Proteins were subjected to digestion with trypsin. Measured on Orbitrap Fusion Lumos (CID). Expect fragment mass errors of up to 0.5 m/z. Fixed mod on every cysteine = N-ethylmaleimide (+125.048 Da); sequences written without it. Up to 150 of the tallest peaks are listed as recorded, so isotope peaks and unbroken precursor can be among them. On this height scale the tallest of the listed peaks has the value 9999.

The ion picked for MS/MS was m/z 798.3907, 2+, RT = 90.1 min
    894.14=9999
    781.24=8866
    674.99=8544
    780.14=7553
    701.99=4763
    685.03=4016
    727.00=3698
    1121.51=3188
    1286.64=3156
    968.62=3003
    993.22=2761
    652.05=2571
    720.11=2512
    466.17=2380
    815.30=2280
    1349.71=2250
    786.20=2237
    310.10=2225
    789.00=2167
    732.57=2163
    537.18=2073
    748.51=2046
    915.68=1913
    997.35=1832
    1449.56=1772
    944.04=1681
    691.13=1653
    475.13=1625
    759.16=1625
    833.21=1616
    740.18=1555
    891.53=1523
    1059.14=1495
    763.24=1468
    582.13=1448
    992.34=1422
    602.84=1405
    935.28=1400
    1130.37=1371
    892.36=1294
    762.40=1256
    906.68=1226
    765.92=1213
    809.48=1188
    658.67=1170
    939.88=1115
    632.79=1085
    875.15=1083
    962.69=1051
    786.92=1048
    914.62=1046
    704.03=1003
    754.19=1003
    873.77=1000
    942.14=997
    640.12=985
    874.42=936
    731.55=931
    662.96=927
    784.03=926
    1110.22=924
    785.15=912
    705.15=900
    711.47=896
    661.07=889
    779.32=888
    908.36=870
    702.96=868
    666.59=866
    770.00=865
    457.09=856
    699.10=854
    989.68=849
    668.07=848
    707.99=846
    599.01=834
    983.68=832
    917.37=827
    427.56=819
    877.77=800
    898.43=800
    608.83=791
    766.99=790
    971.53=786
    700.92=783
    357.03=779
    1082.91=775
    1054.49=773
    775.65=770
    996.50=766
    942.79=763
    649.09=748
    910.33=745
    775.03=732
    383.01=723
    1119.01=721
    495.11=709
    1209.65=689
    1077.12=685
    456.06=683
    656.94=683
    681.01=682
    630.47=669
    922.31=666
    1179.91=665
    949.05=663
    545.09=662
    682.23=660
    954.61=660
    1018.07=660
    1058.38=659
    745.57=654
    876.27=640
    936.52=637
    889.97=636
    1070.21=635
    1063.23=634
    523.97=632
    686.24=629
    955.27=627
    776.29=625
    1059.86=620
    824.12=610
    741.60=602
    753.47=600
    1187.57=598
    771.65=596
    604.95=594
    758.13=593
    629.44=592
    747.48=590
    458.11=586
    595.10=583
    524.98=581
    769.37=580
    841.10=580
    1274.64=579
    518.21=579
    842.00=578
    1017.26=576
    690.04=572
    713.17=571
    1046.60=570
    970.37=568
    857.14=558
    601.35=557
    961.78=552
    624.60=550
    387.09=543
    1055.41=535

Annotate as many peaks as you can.
y2	310.10
y4	466.17
y5	537.18
y7	781.24
y10	1121.51
y11 2+	674.99
b3	475.13
b6	815.30
b9	1130.37
b10	1187.57
b11	1286.64
b12	1449.56
y7-H2O	763.24
b3-H2O	457.09

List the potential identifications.
VFCQVLEDAGVYK
Probability: 0.99
Could also be: none